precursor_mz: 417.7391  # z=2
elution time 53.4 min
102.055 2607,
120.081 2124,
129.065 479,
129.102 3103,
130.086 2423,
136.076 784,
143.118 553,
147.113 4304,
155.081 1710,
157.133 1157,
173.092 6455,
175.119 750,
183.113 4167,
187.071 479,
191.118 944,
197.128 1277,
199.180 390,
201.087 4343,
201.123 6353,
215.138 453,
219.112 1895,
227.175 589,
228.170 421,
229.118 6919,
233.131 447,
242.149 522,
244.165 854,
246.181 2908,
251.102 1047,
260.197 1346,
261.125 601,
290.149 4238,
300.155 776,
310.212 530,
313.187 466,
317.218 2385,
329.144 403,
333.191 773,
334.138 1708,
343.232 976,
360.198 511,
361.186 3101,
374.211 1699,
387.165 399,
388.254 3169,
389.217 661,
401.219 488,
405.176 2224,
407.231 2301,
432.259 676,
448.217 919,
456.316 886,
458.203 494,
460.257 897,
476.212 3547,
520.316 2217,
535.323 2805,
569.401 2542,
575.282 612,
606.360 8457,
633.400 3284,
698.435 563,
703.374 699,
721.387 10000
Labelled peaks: 147.113 y1 +K, 246.181 y2 +V, 317.218 y3 +A, 388.254 y4 +A, 535.323 y5 +F, 606.360 y6 +A, 721.387 y7 +D, 229.118 b2 +LD, 300.155 b3 +A, 129.102 y1-H2O, 130.086 y1-NH3, 228.170 y2-H2O, 703.374 y7-H2O, 201.123 a2, 187.071 DA internal, 191.118 AF-CO internal, 219.112 AF internal, 242.149 AAV internal, 290.149 AFA internal, 334.138 DAF internal, 361.186 AFAA internal, 389.217 FAAV internal, 405.176 DAFA internal, 120.081 imm(F)
Plausible peptides: {"LDAFAAVK": "99%"}
Mods: none | Theoretical neutral mass: 833.4647 Da | Bonds covered: 7 of 7 | Measured neutral mass: 833.464 Da | Order not shown by the fragments: none

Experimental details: Taxon: Marchantia polymorpha. Digested with trypsin. Spectra were acquired by HCD fragmentation; the instrument was Q Exactive Plus.